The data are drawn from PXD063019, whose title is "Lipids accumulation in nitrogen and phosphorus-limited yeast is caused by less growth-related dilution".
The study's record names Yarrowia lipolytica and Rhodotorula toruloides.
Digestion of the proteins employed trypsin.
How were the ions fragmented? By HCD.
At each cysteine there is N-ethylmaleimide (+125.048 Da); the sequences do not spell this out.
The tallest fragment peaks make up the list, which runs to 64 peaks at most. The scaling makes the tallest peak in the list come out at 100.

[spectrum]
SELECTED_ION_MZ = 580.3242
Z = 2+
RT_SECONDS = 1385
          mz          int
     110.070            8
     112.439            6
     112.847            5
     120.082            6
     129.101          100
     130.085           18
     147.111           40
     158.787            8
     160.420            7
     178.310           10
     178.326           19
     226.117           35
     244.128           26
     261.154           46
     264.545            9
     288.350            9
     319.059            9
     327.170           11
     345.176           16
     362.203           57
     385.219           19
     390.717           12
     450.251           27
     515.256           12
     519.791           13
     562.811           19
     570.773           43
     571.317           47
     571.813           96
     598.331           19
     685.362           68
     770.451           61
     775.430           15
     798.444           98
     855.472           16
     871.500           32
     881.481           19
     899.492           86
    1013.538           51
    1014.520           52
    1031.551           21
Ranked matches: {"RVEVGGSITNK": "secure"}
Theoretical neutral mass: 1158.6357 Da | Stretches of unproven order: R1-E3, V4-G6
Ion assignments: 129.101 is y1-H2O, 130.085 is y1-NH3, 147.111 is y1, 244.128 is y2-NH3, 261.154 is y2, 345.176 is y3-NH3, 362.203 is y3, 385.219 is b3, 390.717 is b8-H2O 2+, 450.251 is b9 2+, 571.317 is precursor-H2O 2+, 571.813 is precursor-NH3 2+, 598.331 is b6, 685.362 is b7, 770.451 is a8, 775.430 is y8, 798.444 is b8, 871.500 is a9, 881.481 is b9-H2O, 899.492 is b9, 1013.538 is b10